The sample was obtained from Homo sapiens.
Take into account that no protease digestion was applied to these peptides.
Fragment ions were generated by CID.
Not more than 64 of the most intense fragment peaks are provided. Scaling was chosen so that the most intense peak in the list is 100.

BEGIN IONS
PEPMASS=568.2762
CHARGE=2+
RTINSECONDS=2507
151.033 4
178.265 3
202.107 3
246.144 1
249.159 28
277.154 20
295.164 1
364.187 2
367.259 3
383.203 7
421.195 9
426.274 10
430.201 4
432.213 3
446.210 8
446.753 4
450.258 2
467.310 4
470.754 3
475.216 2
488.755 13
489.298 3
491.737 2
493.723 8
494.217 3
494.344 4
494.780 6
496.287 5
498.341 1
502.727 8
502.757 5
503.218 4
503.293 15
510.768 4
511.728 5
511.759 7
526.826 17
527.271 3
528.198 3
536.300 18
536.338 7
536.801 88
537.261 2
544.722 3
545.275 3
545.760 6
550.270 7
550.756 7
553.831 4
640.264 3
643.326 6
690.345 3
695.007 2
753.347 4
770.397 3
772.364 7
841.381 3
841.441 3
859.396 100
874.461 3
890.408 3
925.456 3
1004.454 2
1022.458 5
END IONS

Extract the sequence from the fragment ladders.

Precursor m/z 568.2762 at 2+ works out to 1134.538 Da neutral mass.

y series (read from the C-terminus; start 19.018, water plus a proton):
y2 246.144: +227.126 = perhaps A + R, or L/I + N, or Q + V (order unknown)
y3 383.203: +137.059 = H
y4 496.287: +113.084 = L/I
y5 643.326: +147.039 = M(+15.99)
y6 772.364: +129.038 = E
y7 859.396: +87.032 = S
y8 1022.458: +163.062 = Y
Subtract the last y ion from the whole peptide (MH+): 113.09 = L/I

The b-ion series, read from the N-terminus, with a start of 1.007 (one proton):
b2 277.154: +276.147 = perhaps L/I + Y (order unknown)
b3 364.187: +87.033 = S
b5 640.264: +276.077 = perhaps E + M(+15.99) (order unknown)
b6 753.347: +113.083 = L/I
b7 890.408: +137.061 = H
b8 1004.454: +114.046 = N
Going from the last b ion to the whole peptide (MH+ minus water): 113.08 = L/I

Matched to IYSEM[Oxidation]IHNL, 1134.538 Da calc. Caveat: nothing in these steps tells L from I.

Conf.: 0.99
Fragment annotation: y2 at 246.144, a2 at 249.159, b2 at 277.154, b3 at 364.187, y3 at 383.203, y7-18(2+) at 421.195, y7(2+) at 430.201, b4-18 at 475.216, b8-18(2+) at 493.723, b8-17(2+) at 494.217, y4 at 496.287, b8(2+) at 502.727, y8-17(2+) at 503.218, y8(2+) at 511.728, b5 at 640.264, y5 at 643.326, b6 at 753.347, y6 at 772.364, y7-18 at 841.381, y7 at 859.396, b7 at 890.408, b8 at 1004.454, y8 at 1022.458